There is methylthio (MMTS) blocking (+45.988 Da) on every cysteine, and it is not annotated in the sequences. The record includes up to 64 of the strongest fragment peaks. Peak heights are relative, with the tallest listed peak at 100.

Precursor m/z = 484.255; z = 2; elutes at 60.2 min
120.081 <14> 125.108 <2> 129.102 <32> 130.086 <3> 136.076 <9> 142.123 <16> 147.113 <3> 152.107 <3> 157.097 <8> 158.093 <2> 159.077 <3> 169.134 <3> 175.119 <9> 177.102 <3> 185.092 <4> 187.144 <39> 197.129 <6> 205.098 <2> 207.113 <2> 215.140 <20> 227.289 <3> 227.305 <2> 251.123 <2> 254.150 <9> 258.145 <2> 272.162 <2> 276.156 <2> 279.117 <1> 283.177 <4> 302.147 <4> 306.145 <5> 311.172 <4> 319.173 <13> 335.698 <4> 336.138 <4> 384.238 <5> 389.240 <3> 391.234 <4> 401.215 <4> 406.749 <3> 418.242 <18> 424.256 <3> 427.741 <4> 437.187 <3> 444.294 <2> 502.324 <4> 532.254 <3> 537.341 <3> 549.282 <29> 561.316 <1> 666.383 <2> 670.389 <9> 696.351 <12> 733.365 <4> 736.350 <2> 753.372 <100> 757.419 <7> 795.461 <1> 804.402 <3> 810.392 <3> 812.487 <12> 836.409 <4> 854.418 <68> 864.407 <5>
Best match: ITGFMVGSR - 0.99
Formula: C42H70N12O12S
Monoisotopic mass: 966.4957 Da
Intensity explained: 74%
Cleavages seen: 7 of 8
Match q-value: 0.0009
Residues the ladder does not order: G7-S8
Peak assignments:
ion	m/z
immonium F	120.081
int(VG-CO)	129.102
int(VG)	157.097
y1-NH3	158.093
int(TG)	159.077
y1	175.119
int(GF-CO)	177.102
a2	187.144
b2-H2O	197.129
int(GF)	205.098
b2	215.140
int(FM-CO)	251.123
b3-H2O	254.150
b3	272.162
int(FM)	279.117
y3-NH3	302.147
int(TGF)	306.145
y3	319.173
int(GFM)	336.138
b4-H2O	401.215
y4	418.242
int(TGFM)	437.187
b5-H2O	532.254
y5	549.282
y6	696.351
y7-NH3	736.350
y7	753.372
y8-H2O	836.409
y8	854.418

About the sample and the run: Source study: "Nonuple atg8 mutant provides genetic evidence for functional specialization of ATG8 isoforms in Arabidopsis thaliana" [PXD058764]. Sample species: Arabidopsis thaliana. The sample: strain: Col-0; material: seedlings, 7-day-old; extract: streptavidin pull-down of biotinylated proteins, on-bead trypsin digest. Digestion protease: trypsin. Spectra from Orbitrap Exploris 480, fragmentation method HCD.